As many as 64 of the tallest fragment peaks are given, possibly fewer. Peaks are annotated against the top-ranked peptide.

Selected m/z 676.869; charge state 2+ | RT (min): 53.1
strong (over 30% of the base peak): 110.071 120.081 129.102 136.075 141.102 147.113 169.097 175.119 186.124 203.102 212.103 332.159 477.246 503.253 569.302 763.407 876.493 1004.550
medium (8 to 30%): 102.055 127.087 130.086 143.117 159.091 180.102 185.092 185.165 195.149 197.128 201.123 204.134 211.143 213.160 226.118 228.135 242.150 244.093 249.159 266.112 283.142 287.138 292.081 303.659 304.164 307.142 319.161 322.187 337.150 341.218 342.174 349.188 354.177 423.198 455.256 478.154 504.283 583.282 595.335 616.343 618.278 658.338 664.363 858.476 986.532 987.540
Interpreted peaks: 175.119 -> y1; 503.253 -> y5; 616.343 -> y6; 763.407 -> y7; 876.493 -> y8; 1004.550 -> y9; 595.335 -> y10^2; 349.188 -> b2; 477.246 -> b3; 858.476 -> y8-18; 986.532 -> y9-18; 987.540 -> y9-17; 332.159 -> b2-17; 228.135 -> LGG internal; 120.081 -> imm. F; 136.075 -> imm. Y
Possible peptides:
* YK[Carbamidomethyl]QLFLGGVDR	90%
Mods: carbamidomethylation on K2
Formula: C62H97N17O17
Share of listed intensity explained: 35%
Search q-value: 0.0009
From protein: ADP/ATP translocase 1 (SLC25A4, P12235)
Position in protein: 95-105
Measured neutral mass: 1351.723 Da

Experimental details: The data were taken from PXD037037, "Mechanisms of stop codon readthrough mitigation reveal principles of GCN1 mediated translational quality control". Species listed for the study: Caenorhabditis elegans and Homo sapiens. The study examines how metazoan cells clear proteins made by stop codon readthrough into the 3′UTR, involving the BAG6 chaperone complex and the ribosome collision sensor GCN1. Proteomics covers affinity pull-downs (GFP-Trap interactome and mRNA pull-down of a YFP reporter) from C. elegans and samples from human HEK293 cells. Enzymatic digestion was performed using trypsin. Mass spectrometer Q Exactive HF, fragmentation HCD.